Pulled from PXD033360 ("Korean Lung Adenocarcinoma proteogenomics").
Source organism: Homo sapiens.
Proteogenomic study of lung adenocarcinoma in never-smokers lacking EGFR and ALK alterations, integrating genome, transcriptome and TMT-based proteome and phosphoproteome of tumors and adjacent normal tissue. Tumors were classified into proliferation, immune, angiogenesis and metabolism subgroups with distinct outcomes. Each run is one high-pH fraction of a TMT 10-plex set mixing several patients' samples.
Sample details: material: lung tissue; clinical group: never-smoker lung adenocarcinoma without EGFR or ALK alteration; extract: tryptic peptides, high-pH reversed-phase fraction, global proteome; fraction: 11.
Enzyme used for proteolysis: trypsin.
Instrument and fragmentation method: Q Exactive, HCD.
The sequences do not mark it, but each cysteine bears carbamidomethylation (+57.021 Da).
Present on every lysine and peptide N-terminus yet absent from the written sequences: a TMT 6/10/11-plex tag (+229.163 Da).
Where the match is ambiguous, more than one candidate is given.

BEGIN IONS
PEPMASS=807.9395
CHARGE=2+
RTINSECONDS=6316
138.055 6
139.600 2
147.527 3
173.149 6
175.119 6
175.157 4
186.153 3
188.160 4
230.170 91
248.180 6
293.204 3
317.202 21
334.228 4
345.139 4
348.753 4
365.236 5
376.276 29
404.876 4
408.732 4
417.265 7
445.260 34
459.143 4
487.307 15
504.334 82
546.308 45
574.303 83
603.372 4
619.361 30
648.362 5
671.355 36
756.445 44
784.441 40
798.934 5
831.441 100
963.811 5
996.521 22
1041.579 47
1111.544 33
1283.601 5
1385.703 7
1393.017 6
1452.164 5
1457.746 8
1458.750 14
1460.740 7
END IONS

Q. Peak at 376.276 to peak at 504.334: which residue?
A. Gap: 128.058 | Match: glutamine (Q) | Residue mass: 128.059

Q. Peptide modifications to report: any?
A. No.

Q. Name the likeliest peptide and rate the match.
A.
- SQEPIPDDQK	99%

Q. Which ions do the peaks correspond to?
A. 376.276 y1, 504.334 y2, 619.361 y3, 831.441 y5, 1041.579 y7, 317.202 b1, 445.260 b2, 574.303 b3, 671.355 b4, 784.441 b5, 996.521 b7, 1111.544 b8, 487.307 y2-NH3, 417.265 a2, 546.308 a3, 756.445 a5, 798.934 prec-H2O²⁺, 230.170 whole tag

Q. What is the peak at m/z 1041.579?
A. The peak at m/z 1041.579 belongs to y7, i.e. the last 7 residues (PIPDDQK), charge 1+.